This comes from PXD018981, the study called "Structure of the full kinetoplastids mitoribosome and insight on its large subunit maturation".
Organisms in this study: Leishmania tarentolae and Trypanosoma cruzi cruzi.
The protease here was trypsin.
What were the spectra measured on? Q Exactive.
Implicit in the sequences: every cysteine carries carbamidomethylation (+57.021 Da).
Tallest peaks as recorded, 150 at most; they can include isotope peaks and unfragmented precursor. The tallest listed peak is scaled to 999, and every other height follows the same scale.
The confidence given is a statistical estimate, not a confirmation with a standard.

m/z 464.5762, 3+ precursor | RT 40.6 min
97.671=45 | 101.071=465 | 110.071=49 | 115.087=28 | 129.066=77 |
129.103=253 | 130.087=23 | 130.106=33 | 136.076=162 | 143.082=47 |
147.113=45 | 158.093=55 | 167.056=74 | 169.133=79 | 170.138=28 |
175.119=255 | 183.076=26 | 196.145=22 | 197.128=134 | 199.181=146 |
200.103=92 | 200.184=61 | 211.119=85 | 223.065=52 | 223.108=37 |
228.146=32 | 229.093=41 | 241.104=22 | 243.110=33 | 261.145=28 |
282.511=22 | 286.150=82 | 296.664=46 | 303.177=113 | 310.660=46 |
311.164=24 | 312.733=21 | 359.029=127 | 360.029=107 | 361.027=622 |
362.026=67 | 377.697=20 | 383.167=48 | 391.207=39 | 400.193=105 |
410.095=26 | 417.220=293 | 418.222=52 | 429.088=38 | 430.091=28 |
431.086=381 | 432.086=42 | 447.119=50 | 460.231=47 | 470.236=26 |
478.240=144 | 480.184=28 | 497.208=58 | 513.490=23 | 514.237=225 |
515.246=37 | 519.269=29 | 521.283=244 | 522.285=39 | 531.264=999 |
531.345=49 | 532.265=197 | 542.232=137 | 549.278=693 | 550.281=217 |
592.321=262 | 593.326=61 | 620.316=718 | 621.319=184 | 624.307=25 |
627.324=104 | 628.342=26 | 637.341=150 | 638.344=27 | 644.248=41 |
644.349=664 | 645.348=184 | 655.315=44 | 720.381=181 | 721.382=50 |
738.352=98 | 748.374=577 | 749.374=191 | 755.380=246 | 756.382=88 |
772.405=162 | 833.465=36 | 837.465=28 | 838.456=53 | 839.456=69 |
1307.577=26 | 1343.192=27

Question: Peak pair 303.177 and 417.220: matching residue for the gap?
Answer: The interval measures 114.043 and matches asparagine (N), residue mass 114.043.

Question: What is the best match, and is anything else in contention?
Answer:
  ARYSAAQLNNQR - very strong, 99%

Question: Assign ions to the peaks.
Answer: 175.119 -> y1 | 303.177 -> y2 | 417.220 -> y3 | 531.264 -> y4 | 644.349 -> y5 | 772.405 -> y6 | 228.146 -> b2 | 391.207 -> b3 | 478.240 -> b4 | 549.278 -> b5 | 620.316 -> b6 | 310.660 -> b6^2 | 748.374 -> b7 | 158.093 -> y1-17 | 286.150 -> y2-17 | 400.193 -> y3-17 | 514.237 -> y4-17 | 627.324 -> y5-17 | 755.380 -> y6-17 | 211.119 -> b2-17 | 460.231 -> b4-18 | 521.283 -> a5 | 592.321 -> a6 | 720.381 -> a7 | 115.087 -> internal AA-28 | 143.082 -> internal AA | 200.103 -> internal AQ | 229.093 -> internal NN | 243.110 -> internal NQ | 470.236 -> internal QLNN | 101.071 -> Imm-Q | 136.076 -> Imm-Y | 311.164 -> b6^2 M+1 | 418.222 -> y3 M+1 | 522.285 -> a5 M+1 | 532.265 -> y4 M+1 | 550.281 -> b5 M+1 | 593.326 -> a6 M+1 | 621.319 -> b6 M+1 | 645.348 -> y5 M+1 | 721.382 -> a7 M+1 | 749.374 -> b7 M+1 | 756.382 -> y6-17 M+1